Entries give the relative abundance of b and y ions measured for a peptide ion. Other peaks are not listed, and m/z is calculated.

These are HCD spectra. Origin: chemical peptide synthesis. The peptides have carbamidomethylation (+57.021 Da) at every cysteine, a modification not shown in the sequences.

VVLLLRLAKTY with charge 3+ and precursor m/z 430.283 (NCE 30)
  '182.08','43' [y1]
  '199.14','45' [b2]
  '283.13','69' [y2]
  '312.23','3' [b3]
  '411.22','9' [y3]
  '432.77','9' [y7++]
  '482.26','4' [y4]
  '489.31','24' [y8++]
  '545.85','100' [y9++]
  '595.39','29' [y10++]
  '751.45','7' [y6]
  '864.53','22' [y7]
  '977.61','21' [y8]
  '1090.70','3' [y9]

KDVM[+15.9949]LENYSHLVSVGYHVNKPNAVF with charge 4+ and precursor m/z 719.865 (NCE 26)
  '166.09','100' [y1]
  '265.15','22' [y2]
  '505.24','11' [b8++]
  '547.29','11' [y5]
  '594.32','22' [y16+++]
  '617.28','56' [b10++]
  '663.66','44' [b17+++]
  '673.82','44' [b11++]
  '696.68','22' [b18+++]
  '716.37','44' [y13++]
  '723.36','33' [b12++]
  '765.91','44' [y14++]
  '766.87','22' [b13++]
  '777.39','11' [b20+++]
  '789.43','22' [y7]
  '822.45','33' [y15++]
  '844.92','11' [b15++]
  '845.42','33' [y22+++]
  '846.40','11' [b7]
  '871.44','33' [b23+++]
  '878.44','22' [y23+++]
  '888.49','22' [y8]
  '890.98','22' [y16++]
  '904.46','22' [b24+++]
  '916.79','22' [y24+++]
  '926.45','33' [b16++]
  '1096.50','11' [b9]

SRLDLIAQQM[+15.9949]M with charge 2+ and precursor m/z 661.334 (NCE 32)
  '150.06','8' [y1]
  '244.14','4' [b2]
  '297.09','42' [y2]
  '349.71','2' [b6++]
  '357.22','2' [b3]
  '385.23','10' [b7++]
  '425.15','14' [y3]
  '449.26','8' [b8++]
  '472.25','31' [b4]
  '513.29','9' [b9++]
  '553.21','4' [y4]
  '585.34','49' [b5]
  '586.81','8' [b10++]
  '624.25','7' [y5]
  '698.42','100' [b6]
  '769.46','68' [b7]
  '897.52','70' [b8]
  '1025.57','47' [b9]
  '1172.61','2' [b10]